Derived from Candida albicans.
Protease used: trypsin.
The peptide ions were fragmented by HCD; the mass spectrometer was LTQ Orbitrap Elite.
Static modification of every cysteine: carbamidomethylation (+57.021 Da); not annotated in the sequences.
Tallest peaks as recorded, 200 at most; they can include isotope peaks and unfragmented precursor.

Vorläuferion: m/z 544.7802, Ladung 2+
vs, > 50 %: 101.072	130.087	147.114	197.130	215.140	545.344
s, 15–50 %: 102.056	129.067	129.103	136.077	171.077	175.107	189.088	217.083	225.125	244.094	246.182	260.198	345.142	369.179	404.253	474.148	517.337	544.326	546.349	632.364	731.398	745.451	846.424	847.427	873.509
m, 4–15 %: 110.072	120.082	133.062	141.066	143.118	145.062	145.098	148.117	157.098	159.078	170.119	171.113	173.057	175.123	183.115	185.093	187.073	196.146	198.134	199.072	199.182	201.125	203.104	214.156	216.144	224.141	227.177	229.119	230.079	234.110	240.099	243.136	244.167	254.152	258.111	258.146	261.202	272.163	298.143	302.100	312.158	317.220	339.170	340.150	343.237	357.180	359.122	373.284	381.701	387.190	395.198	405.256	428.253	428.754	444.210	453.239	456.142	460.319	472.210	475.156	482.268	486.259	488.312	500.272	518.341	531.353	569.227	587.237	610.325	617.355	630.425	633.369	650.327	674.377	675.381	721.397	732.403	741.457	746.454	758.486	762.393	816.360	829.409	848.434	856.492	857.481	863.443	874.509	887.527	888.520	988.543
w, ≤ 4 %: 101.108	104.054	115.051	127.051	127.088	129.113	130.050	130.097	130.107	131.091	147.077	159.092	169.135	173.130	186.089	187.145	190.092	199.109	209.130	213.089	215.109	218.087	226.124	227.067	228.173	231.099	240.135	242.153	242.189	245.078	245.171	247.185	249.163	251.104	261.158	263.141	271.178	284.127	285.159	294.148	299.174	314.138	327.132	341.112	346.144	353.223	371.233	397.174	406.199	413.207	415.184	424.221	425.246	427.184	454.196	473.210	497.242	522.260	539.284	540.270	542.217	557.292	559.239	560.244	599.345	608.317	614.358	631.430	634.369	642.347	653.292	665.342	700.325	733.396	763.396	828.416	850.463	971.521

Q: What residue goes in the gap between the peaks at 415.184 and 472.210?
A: Peak-to-peak difference 57.026; matches glycine (G), residue mass 57.021.

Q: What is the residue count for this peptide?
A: 10 residues long.

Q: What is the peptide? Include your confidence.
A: EIDGGEDILK 99%

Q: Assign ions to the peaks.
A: 101.108 is imm. K, 102.056 is a1, 129.103 is y1-18, 130.087 is y1-17, 131.091 is y1-17 isotope, 147.114 is y1, 148.117 is y1 isotope, 215.140 is a2, 216.144 is a2 isotope, 225.125 is b2-18, 230.079 is DGG internal, 242.189 is y2-18, 243.136 is b2, 244.094 is GGE internal, 260.198 is y2, 261.202 is y2 isotope, 302.100 is GED internal, 340.150 is b3-18, 359.122 is DGGE internal, 373.284 is y3, 387.190 is a4, 397.174 is b4-18, 415.184 is b4, 444.210 is a5, 454.196 is b5-18, 472.210 is b5, 473.210 is b5 isotope, 488.312 is y4, 599.345 is y5-18, 617.355 is y5, 674.377 is y6, 675.381 is y6 isotope, 731.398 is y7, 732.403 is y7 isotope, 828.416 is y8-18, 846.424 is y8, 847.427 is y8 isotope, 848.434 is y8 2nd isotope
Probably co-isolated: TDQIDLSAVK (2+, m/z 545.30): 217.083 is b2, 246.182 is y2, 317.220 is y3, 345.142 is b3, 404.253 is y4, 517.337 is y5, 632.364 is y6, 745.451 is y7, 873.509 is y8, 988.543 is y9